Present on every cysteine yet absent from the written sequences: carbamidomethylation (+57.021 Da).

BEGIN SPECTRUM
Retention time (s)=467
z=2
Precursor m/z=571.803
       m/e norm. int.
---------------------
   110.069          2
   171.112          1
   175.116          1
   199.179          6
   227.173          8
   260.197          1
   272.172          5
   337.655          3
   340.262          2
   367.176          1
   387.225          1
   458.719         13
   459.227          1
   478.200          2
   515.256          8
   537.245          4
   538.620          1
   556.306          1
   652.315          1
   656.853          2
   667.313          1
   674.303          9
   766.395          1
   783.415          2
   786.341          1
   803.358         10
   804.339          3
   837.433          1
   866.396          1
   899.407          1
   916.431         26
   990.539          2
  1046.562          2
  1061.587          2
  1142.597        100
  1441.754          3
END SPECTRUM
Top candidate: IILEHCTTR (confidence 0.99)
Chemical formula: C48H83N15O15S | Intensity explained: 83% | Bonds covered: 7 of 8 | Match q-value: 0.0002
Labelled peaks: 175.116 is y1, 537.245 is y4, 674.303 is y5, 337.655 is y5^2, 803.358 is y6, 916.431 is y7, 458.719 is y7^2, 515.256 is y8^2, 227.173 is b2, 340.262 is b3, 766.395 is b6, 899.407 is y7-17, 199.179 is a2, 1142.597 is precursor, 110.069 is imm(H)

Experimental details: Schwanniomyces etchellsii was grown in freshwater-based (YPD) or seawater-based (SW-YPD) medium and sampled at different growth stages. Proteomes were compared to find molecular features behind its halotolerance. Recorded for this sample: organism: Schwanniomyces etchellsii; strain: CECT 11406; material: yeast cells. Protein cleavage by trypsin. Spectra were acquired on TripleTOF 6600+.